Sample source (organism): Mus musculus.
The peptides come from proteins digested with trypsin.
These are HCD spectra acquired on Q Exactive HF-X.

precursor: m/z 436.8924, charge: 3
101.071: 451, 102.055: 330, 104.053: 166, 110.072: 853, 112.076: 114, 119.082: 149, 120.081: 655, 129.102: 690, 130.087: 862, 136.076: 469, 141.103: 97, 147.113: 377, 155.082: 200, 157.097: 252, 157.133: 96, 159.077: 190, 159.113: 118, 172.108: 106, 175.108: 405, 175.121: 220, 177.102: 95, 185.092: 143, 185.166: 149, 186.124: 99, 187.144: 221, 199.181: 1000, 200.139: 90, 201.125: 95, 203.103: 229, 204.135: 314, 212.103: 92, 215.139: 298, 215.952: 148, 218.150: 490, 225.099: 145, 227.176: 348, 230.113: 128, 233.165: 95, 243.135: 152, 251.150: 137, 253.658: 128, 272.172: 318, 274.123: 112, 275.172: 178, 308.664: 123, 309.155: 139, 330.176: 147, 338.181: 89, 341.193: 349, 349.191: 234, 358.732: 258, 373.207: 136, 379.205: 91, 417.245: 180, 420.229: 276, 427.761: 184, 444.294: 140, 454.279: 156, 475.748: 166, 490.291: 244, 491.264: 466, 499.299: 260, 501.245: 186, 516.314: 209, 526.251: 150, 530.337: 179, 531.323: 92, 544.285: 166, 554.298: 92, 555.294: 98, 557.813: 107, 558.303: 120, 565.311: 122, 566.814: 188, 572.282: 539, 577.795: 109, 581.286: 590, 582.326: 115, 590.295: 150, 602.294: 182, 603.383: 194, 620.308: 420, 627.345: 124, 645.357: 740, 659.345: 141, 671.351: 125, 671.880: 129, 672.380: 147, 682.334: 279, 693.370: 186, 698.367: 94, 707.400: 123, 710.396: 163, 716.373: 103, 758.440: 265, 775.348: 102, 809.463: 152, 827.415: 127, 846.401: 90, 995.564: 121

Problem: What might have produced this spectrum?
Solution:
1) EGKFGAVEAAMAK [confident, 99%]

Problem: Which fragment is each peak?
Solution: [(147.113, "y1"), (218.150, "y2"), (349.191, "y3"), (420.229, "y4"), (491.264, "y5"), (620.308, "y6"), (590.295, "b6"), (129.102, "y1-18"), (130.087, "y1-17"), (200.139, "y2-18"), (201.125, "y2-17"), (602.294, "y6-18"), (501.245, "b5-18"), (572.282, "b6-18"), (671.351, "b7-18"), (102.055, "a1"), (159.077, "a2"), (274.123, "internal-AAM"), (104.053, "immonium M"), (120.081, "immonium F")]
Likely co-fragmented peptide: TTQAPLHSVVQQLHGK/4 at m/z 436.74, with b2 203.103, y2 204.135, y3 341.193, y4 454.279, y6 710.396, y7 809.463, y9 995.564